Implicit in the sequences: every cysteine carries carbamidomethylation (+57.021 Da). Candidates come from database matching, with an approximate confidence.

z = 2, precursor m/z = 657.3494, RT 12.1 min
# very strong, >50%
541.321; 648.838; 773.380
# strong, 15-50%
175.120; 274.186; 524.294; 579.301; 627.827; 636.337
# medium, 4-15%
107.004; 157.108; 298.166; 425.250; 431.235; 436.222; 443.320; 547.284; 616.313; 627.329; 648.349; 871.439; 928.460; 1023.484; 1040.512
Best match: RRIDPESGEVR
Conf.: confident, 99%
Elemental formula: C53H92N20O19 | Theoretical neutral mass: 1312.6848 Da | Source protein: Protein GrpE (grpE, Q0RBC3) | Organism: Frankia alni
Identified fragments:
ion	m/z
y1	175.120
y2	274.186
y5	547.284
y7	773.380
y10²⁺	579.301
b4	541.321
b9	1040.512
y1-H2O	157.108
b4-NH3	524.294
b9-NH3	1023.484
parent-H2O²⁺	648.349
parent-NH3²⁺	648.838
Another precursor seems to contribute: QGAGTGQGAGAGQGPGTGQGAGAR [z=3] - y5 431.235, y7 616.313, y10 871.439, y11 928.460

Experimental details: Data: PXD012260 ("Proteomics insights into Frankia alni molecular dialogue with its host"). The sample derives from Frankia alni ACN14a. Experimental condition: strain: ACN14a. Digestion enzyme: trypsin. Measured on Q Exactive.